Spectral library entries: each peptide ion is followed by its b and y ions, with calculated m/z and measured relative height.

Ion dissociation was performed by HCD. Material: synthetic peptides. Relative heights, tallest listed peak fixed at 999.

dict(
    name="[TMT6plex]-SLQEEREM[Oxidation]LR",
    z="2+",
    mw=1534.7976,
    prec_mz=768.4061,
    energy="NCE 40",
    peaks=[
    (175.119, 999, "y(1)"),
    (288.203, 290, "y(2)"),
    (317.202, 619, "b(1)"),
    (430.286, 430, "b(2)"),
    (435.238, 50, "y(3)"),
    (486.769, 170, "b(6)^2"),
    (551.291, 150, "b(7)^2"),
    (558.345, 490, "b(3)"),
    (564.281, 40, "y(4)"),
    (687.387, 589, "b(4)"),
    (816.430, 350, "b(5)"),
    (972.531, 70, "b(6)"),
    (1101.574, 70, "b(7)")
]
)

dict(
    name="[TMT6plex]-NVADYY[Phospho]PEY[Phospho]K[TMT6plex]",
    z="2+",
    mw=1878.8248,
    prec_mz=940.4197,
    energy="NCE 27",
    peaks=[
    (344.213, 240, "b(1)"),
    (376.276, 260, "y(1)"),
    (443.282, 490, "b(2)"),
    (514.319, 380, "b(3)"),
    (619.305, 170, "y(2)"),
    (629.346, 999, "b(4)"),
    (792.409, 320, "b(5)"),
    (845.401, 769, "y(4)"),
    (1035.439, 529, "b(6)"),
    (1088.430, 190, "y(5)"),
    (1251.494, 500, "y(6)"),
    (1261.534, 70, "b(8)"),
    (1366.521, 170, "y(7)"),
    (1437.558, 210, "y(8)"),
    (1504.564, 80, "b(9)"),
    (1536.626, 50, "y(9)")
]
)

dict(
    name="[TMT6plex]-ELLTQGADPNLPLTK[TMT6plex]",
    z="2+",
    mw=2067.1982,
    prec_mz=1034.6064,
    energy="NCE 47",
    peaks=[
    (359.213, 999, "b(1)"),
    (376.276, 170, "y(1)"),
    (472.297, 500, "b(2)"),
    (477.323, 150, "y(2)"),
    (585.381, 200, "b(3)"),
    (590.407, 30, "y(3)"),
    (686.429, 60, "b(4)"),
    (687.460, 130, "y(4)"),
    (800.544, 10, "y(5)"),
    (814.487, 30, "b(5)"),
    (871.509, 30, "b(6)"),
    (1057.573, 30, "b(8)")
]
)

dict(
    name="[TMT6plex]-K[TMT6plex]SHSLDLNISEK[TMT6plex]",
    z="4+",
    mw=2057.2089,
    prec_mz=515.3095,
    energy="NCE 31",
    peaks=[
    (296.679, 30, "y(3)^2"),
    (376.226, 180, "b(6)^3"),
    (376.276, 250, "y(1)"),
    (406.263, 30, "b(3)^2"),
    (413.920, 50, "b(7)^3"),
    (449.779, 40, "b(4)^2"),
    (451.935, 200, "b(8)^3"),
    (489.629, 40, "b(9)^3"),
    (505.318, 300, "y(2)"),
    (506.321, 120, "b(5)^2"),
    (518.640, 20, "b(10)^3"),
    (563.835, 470, "b(6)^2"),
    (592.350, 619, "y(3)"),
    (620.377, 270, "b(7)^2"),
    (677.398, 999, "b(8)^2"),
    (705.434, 60, "y(4)"),
    (733.940, 50, "b(9)^2"),
    (819.477, 10, "y(5)")
]
)